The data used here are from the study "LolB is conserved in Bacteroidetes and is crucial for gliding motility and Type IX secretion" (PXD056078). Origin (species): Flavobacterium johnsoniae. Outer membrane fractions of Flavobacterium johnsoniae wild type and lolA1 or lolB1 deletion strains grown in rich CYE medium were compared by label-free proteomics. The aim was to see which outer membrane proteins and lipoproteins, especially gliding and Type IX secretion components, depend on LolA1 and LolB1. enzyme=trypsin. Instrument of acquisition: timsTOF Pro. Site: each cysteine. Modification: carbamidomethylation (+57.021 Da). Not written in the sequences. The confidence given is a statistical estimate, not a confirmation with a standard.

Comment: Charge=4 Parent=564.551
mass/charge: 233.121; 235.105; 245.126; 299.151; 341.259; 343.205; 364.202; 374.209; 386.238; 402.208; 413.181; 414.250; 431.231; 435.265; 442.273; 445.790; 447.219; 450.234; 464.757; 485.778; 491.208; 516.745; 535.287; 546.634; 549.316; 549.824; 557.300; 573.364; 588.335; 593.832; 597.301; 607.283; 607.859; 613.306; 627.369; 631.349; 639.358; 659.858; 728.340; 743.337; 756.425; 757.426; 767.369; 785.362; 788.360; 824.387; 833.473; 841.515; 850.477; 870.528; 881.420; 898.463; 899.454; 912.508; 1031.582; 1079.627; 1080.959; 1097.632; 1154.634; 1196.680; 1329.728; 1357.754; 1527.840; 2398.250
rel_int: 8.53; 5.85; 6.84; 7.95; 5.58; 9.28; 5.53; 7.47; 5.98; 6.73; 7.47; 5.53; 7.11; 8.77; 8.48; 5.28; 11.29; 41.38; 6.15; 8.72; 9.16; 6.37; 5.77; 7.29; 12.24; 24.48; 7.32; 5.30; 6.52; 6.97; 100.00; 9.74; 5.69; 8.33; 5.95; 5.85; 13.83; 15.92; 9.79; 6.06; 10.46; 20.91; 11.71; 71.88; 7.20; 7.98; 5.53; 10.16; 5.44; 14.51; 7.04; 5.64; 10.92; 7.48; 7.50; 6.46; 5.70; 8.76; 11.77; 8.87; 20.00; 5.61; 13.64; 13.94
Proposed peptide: GKVEKDVILDPYLGMFSTSR
Confidence in the match: 90%
Theoretical neutral mass: 2254.1668 Da | Intensity explained: 46%
Identified fragments:
y4: 450.234
y5: 597.301
y5++: 299.151
y6: 728.340
y7: 785.362
y8: 898.463
b7: 756.425
b8++: 435.265
b10: 1097.632
b10++: 549.316
b12: 1357.754
b14: 1527.840
y2-NH3: 245.126
y8-NH3: 881.420
b6-H2O: 639.358
b10-H2O: 1079.627
int. PYL: 374.209
int. PYLG: 431.231